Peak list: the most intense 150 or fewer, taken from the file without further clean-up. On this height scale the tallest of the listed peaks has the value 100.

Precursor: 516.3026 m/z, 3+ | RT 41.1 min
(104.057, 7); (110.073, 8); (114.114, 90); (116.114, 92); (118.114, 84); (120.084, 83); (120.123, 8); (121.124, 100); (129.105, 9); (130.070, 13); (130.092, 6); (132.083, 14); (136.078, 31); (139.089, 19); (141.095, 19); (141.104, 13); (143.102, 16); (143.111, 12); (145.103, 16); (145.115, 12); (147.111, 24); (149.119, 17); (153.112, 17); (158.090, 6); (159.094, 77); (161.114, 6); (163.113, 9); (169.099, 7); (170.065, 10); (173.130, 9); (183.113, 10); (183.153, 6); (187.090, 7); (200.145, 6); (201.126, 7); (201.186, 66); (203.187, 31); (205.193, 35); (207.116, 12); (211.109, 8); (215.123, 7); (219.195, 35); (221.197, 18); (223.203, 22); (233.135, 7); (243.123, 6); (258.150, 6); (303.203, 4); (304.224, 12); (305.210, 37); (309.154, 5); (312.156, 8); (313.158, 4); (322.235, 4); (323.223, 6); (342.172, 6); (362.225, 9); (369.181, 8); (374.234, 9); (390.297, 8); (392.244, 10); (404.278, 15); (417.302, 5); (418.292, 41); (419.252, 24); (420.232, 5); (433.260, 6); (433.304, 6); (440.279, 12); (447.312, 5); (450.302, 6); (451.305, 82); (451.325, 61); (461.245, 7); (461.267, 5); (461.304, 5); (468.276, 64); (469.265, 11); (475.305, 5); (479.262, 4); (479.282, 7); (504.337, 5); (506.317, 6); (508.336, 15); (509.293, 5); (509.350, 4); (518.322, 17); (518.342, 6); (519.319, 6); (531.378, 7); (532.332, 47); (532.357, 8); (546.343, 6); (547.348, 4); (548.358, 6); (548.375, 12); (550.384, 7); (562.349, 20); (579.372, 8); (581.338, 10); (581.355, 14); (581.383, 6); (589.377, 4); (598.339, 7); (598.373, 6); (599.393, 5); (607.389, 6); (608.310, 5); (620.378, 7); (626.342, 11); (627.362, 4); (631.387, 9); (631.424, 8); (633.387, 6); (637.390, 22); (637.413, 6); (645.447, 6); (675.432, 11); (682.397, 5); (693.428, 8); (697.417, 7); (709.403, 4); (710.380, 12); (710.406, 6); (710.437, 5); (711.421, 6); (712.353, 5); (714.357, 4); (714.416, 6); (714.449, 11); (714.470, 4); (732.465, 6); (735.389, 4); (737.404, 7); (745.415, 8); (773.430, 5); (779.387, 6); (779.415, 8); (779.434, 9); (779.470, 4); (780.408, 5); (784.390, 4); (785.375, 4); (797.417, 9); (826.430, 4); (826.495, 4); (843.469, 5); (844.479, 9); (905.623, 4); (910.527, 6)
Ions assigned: 114.114: tag reporter, 116.114: tag reporter, 118.114: tag reporter, 120.123: tag reporter, 136.078: Imm-Y, 159.094: Imm-W, 305.210: tag ion, 419.252: y4++, 433.304: y1-H2O, 440.279: a1, 451.325: y1, 468.276: b1, 581.355: b2, 620.378: y2-NH3, 637.390: y2, 682.397: a3, 710.406: b3, 732.465: y3-H2O, 779.415: b4-H2O, 797.417: b4, 910.527: b5
Likeliest peptide: [+304.2054]-YIESLWK[+304.2054] (very likely)
Chemical formula: C60[13C]14H115N15[15N]2O18 | Precursor mass error: -10.1 ppm | Matched intensity: 31% | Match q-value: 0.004 | From protein: Phospholipase A2 (PLA2G4A, A0ABI7WBN1) | Position in protein: 275-281 | Organism: Felis catus

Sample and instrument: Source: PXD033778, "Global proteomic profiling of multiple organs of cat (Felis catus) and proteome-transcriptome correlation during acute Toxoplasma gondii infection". The sample analysed here came from Felis catus. Conditions of this sample: time: 7 days post-infection. Protease: trypsin. Instrument used: TripleTOF 5600.